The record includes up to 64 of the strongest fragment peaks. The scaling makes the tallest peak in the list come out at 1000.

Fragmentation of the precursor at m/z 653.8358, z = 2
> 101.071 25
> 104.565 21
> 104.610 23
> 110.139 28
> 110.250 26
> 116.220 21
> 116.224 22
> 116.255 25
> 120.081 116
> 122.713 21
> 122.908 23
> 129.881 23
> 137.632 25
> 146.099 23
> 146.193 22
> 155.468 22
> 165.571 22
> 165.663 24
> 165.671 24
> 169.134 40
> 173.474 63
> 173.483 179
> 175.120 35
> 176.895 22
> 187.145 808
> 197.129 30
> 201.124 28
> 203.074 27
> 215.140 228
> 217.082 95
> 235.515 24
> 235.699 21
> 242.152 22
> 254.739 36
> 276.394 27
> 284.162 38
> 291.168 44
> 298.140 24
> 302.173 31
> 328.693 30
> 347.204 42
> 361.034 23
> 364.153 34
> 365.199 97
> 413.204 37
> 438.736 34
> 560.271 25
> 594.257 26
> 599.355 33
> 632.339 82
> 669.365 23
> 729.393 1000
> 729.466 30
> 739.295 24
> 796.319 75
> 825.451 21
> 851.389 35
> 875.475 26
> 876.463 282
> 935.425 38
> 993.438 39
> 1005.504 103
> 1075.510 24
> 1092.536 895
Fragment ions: 729.393 (y7); 1092.536 (y10); 187.145 (a2); 876.463 (y8); 215.140 (b2); 120.081 (immonium F); 1005.504 (y9); 365.199 (y7²⁺); 217.082 (internal-SE); 632.339 (y6); 347.204 (y3); 284.162 (b3-H2O); 413.204 (b4-H2O); 175.120 (y1); 438.736 (y8²⁺); 364.153 (internal-SEF); 302.173 (b3); 197.129 (b2-H2O); 201.124 (internal-IS); 560.271 (b5-H2O); 1075.510 (y10-NH3)
Best match: TISEFPGVETAR 99%
Mass error: +0.4 ppm; Explained intensity: 75%; Backbone bonds with an ion: 7 of 11; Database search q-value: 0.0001; Protein match: Flagellar M-ring protein (fliF, Q72FA1); Organism: Nitratidesulfovibrio vulgaris; Neutral mass: 1305.657 Da; Residues whose order the peaks leave open: T1-I2, G7-E9, T10-A11

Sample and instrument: The sample was taken from Nitratidesulfovibrio vulgaris str. Hildenborough. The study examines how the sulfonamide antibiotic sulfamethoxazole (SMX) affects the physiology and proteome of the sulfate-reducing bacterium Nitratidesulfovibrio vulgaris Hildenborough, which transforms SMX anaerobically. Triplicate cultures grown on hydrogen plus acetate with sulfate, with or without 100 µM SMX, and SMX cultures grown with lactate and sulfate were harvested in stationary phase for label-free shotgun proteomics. Cleavage enzyme: trypsin. Setup: Orbitrap Fusion, HCD.